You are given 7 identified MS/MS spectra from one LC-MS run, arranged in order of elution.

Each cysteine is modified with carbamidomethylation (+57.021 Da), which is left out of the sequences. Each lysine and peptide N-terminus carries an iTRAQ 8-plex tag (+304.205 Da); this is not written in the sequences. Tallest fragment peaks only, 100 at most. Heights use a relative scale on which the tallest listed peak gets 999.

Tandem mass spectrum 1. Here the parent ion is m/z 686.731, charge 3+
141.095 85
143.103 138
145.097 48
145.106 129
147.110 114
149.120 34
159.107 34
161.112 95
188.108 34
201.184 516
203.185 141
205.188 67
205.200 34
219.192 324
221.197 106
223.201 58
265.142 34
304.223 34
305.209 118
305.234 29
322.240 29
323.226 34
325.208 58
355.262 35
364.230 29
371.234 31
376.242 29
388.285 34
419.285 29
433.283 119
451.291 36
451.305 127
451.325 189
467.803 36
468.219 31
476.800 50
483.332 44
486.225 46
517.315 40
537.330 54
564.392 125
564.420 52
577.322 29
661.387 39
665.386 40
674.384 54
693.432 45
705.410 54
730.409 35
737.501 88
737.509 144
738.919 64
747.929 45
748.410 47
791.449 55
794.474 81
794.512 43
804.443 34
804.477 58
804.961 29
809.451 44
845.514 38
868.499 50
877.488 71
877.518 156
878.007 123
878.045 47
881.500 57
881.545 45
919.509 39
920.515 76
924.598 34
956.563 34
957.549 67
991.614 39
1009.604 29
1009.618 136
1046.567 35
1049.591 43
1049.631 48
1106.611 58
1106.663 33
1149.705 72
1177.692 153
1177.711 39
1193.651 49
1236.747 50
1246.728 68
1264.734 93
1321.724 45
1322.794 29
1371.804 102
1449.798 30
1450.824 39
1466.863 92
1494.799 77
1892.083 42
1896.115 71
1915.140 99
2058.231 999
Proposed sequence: KQSGPASTEIK
Match confidence: 0.99
Peak labels: 451.325 (y1); 737.509 (b1); 1009.618 (b4); 564.392 (y2); 433.283 (b2++); 305.209 (intact tag); 1264.734 (b7); 794.474 (y4); 1494.799 (b9); 1149.705 (a6); 1246.728 (b7-H2O); 738.919 (b9-H2O++); 804.477 (b10++); 1106.611 (y8); 674.384 (b8-H2O++); 1236.747 (a7); 476.800 (b3++); 1193.651 (y9); 1049.631 (y7); 1321.724 (y10); 693.432 (y3); 747.929 (b9++); 991.614 (b4-H2O); 1177.711 (b6); 467.803 (b3-H2O++); 924.598 (a3); 1106.663 (b5)

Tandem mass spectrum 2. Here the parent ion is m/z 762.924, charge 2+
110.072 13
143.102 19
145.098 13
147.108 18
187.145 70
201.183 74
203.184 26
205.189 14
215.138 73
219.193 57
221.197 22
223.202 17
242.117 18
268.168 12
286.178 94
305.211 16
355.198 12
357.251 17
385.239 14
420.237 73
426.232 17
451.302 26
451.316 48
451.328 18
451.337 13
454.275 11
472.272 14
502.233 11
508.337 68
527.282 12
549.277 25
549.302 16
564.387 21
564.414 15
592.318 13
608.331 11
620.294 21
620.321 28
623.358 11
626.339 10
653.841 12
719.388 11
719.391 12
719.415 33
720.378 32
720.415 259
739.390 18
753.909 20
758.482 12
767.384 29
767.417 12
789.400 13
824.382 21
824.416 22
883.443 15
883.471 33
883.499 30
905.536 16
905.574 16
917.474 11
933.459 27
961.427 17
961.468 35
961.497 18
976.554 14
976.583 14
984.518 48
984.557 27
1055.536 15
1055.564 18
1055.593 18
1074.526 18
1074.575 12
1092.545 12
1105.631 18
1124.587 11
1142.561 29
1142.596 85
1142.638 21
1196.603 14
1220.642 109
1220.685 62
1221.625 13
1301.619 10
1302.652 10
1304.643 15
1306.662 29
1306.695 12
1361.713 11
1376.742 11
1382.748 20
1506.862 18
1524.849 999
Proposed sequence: DEAFGHLK
Match confidence: 0.90
Peak labels: 1524.849 (precursor); 420.237 (b1); 451.316 (y1); 961.468 (b6); 767.384 (b4); 620.321 (b3); 549.277 (b2); 824.416 (b5); 1105.631 (y7); 739.390 (a4); 305.211 (intact tag); 905.536 (y5); 976.583 (y6); 592.318 (a3); 110.072 (Imm-H); 758.482 (y4)

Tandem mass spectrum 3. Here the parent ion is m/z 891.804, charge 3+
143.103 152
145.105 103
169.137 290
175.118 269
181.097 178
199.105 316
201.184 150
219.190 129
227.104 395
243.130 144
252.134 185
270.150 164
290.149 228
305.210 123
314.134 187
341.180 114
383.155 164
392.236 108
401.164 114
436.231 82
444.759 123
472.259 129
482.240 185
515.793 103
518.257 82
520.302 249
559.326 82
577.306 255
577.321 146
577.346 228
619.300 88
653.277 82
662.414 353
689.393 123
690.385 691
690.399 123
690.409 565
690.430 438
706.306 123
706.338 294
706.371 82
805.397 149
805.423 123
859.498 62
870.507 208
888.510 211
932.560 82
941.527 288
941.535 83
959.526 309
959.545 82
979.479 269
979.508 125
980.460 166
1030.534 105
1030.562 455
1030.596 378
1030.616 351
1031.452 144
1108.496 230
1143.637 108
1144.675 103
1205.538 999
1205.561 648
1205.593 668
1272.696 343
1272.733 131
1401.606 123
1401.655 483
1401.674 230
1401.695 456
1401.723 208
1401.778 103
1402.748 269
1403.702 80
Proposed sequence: SQGLPTAAIEPVPESSVSTVEDR
Match confidence: 0.99
Peak labels: 1205.561 (y11); 690.409 (b4); 1401.695 (y13); 1030.596 (b8); 662.414 (a4); 1272.696 (b10); 706.338 (y6); 175.118 (y1); 979.479 (y9); 520.302 (b2); 1108.496 (y10); 290.149 (y2); 888.510 (b6); 870.507 (b6-H2O); 314.134 (int. PES); 805.397 (y7); 577.321 (b3); 305.210 (intact tag); 401.164 (int. PESS); 341.180 (int. PTAA); 619.300 (y5); 941.535 (b7-H2O); 518.257 (y4); 959.545 (b7)

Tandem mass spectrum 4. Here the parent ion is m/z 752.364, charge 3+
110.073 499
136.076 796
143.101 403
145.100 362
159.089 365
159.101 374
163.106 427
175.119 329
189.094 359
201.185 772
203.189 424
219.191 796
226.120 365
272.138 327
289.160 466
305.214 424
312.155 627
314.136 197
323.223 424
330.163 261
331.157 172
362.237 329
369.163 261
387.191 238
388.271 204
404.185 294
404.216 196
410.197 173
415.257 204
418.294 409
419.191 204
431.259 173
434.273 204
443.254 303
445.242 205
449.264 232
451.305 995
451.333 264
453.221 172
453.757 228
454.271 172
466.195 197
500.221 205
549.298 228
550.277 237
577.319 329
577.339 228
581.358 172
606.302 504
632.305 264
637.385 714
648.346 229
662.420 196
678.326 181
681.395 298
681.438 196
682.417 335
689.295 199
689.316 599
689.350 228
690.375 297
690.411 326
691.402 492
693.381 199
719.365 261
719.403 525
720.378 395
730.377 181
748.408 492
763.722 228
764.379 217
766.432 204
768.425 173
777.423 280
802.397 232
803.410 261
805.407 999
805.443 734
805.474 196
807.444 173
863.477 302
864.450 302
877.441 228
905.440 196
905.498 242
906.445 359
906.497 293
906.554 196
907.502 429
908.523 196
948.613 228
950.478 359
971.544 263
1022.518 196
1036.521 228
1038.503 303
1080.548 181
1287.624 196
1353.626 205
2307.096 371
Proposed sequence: GSQLDPSESTFLGLDDNR
Match confidence: 0.90
Peak labels: 805.443 (b5); 689.316 (y6); 289.160 (y2); 305.214 (intact tag); 175.119 (y1); 362.237 (b1); 577.319 (b3); 272.138 (y2-NH3); 690.411 (b4); 404.185 (y3); 632.305 (y5); 449.264 (b2); 802.397 (y7); 1353.626 (y12); 431.259 (b2-H2O)

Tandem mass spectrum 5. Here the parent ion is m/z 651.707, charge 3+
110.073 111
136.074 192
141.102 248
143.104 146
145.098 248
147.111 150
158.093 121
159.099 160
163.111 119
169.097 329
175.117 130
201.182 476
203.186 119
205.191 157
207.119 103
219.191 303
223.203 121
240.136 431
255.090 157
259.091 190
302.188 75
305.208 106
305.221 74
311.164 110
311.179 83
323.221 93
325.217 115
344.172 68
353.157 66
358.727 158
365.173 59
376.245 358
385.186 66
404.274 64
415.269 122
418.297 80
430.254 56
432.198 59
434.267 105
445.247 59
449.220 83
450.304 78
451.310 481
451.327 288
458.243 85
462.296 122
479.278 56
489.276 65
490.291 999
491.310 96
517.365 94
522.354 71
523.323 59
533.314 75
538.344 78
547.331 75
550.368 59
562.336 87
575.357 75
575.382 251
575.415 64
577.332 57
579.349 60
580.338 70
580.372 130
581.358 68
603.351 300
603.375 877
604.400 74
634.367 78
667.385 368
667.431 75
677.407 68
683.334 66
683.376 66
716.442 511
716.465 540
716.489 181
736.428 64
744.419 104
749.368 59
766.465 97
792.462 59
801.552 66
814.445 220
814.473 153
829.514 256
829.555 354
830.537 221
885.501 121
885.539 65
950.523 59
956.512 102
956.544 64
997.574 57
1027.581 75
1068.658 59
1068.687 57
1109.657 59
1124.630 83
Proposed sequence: ANIILPAAAFSEK
Match confidence: 0.99
Peak labels: 490.291 (b2); 603.375 (b3); 716.465 (b4); 451.310 (y1); 240.136 (int. PAA); 667.385 (y3); 376.245 (b1); 829.555 (b5); 575.382 (a3); 814.473 (y4); 580.372 (y2); 462.296 (a2); 885.501 (y5); 458.243 (int. PAAAF); 1124.630 (y8); 1027.581 (y7); 801.552 (a5); 956.544 (y6); 1068.658 (b8)

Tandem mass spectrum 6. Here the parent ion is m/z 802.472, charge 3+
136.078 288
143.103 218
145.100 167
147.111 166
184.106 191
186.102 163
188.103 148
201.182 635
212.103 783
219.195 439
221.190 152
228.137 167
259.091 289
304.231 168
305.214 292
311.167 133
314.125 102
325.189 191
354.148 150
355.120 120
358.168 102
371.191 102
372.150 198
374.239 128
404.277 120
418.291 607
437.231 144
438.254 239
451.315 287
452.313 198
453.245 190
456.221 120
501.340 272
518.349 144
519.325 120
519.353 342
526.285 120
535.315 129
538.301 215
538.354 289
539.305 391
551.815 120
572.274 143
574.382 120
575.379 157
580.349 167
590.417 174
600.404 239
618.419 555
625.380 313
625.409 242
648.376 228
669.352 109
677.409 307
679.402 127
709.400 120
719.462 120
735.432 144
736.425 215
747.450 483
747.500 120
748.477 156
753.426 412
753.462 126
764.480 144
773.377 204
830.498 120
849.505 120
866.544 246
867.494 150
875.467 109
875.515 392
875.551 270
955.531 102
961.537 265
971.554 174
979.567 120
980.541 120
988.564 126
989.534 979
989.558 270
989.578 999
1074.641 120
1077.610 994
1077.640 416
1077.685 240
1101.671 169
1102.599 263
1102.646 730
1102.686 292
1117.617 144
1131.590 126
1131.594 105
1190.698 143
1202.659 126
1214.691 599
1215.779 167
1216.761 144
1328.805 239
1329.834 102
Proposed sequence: LTVEQNIIIPNIQSSK
Match confidence: 0.99
Peak labels: 1077.610 (y7); 1102.646 (b7); 418.291 (b1); 618.419 (b3); 747.450 (b4); 875.515 (b5); 539.305 (y7++); 519.353 (b2); 625.380 (y3); 305.214 (intact tag); 538.354 (y2); 451.315 (y1); 501.340 (b2-H2O); 989.558 (b6); 600.404 (b3-H2O); 1328.805 (b9); 736.425 (y4-NH3); 372.150 (int. EQN); 325.189 (int. IPN); 453.245 (int. PNIQ); 590.417 (a3); 971.554 (b6-H2O); 735.432 (y4-H2O); 1190.698 (y8); 1074.641 (a7); 719.462 (a4); 849.505 (y5-NH3)

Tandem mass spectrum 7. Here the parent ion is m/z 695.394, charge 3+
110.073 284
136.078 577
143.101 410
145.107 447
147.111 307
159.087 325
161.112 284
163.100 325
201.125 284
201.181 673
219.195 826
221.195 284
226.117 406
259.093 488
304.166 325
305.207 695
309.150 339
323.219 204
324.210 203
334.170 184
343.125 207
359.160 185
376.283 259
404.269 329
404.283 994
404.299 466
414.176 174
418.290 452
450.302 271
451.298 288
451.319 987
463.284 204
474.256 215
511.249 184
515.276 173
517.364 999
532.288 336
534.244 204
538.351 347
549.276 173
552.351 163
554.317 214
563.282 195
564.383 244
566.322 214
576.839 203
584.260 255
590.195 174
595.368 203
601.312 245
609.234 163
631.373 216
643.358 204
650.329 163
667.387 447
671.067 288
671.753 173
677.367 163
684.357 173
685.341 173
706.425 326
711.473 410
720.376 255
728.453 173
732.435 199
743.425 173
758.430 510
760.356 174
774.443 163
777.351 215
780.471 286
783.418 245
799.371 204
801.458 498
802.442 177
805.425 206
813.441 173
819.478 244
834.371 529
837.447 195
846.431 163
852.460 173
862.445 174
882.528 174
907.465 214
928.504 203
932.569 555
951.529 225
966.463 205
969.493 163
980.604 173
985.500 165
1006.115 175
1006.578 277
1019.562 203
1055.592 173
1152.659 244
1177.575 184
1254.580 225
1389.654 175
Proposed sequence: LVQSSIPQFLESK
Match confidence: 0.90
Alternatives: LVQSSIPQFIESK 0.05
The sequence fits with Ile and with Leu.
Peak labels for the first candidate: 517.364 (b2); 451.319 (y1); 932.569 (b6); 418.290 (b1); 667.387 (y3); 538.351 (y2); 780.471 (y4); 819.478 (b5); 1152.659 (y7); 576.839 (y7++); 1055.592 (y6)

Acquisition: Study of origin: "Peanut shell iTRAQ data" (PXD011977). Species: Arachis hypogaea. Recorded for this sample: run type: fraction series; material: shell; extract: high-pH reversed-phase peptide fraction; itraq channels: mixed treatment conditions. The digest was prepared with trypsin. Recorded on TripleTOF 5600.